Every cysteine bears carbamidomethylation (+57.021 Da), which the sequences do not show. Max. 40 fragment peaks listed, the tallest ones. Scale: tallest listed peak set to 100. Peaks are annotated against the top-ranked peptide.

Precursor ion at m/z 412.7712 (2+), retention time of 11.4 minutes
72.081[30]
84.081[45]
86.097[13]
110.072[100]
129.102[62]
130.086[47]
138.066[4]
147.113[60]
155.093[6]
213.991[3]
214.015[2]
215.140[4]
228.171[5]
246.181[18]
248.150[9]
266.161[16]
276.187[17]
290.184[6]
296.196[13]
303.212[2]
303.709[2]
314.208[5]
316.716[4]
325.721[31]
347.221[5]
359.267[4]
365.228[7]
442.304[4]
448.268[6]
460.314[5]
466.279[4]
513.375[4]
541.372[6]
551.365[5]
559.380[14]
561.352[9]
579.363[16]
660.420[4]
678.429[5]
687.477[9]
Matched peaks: 72.081: imm V | 84.081: imm K-NH3 | 86.097: imm L/I | 110.072: imm H | 129.102: y1-H2O | 130.086: y1-NH3 | 147.113: y1 | 215.140: internal TL | 228.171: y2-H2O | 246.181: y2 | 248.150: b2-H2O | 266.161: b2 | 290.184: b5++ | 296.196: internal VTL-H2O | 314.208: internal VTL | 347.221: b3-H2O | 359.267: y3 | 365.228: b3 | 442.304: y4-H2O | 448.268: b4-H2O | 460.314: y4 | 466.279: b4 | 541.372: y5-H2O | 551.365: a5 | 559.380: y5 | 561.352: b5-H2O | 579.363: b5 | 660.420: b6-H2O | 678.429: b6 | 687.477: y6
Sequence: HKVTLVK - confident, 99%
Mods: none; Elemental formula: C38H69N11O9; Monoisotopic mass: 823.5280 Da; Mass error: -0.2 ppm; Bond coverage: 6 of 6; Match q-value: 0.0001; Protein's organism: Dreissena polymorpha; Order not fixed by the main ion series: none

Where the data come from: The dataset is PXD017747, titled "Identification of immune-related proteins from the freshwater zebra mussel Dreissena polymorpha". Source organism: Dreissena polymorpha. The sample was digested using trypsin. Instrument of acquisition: Q Exactive HF.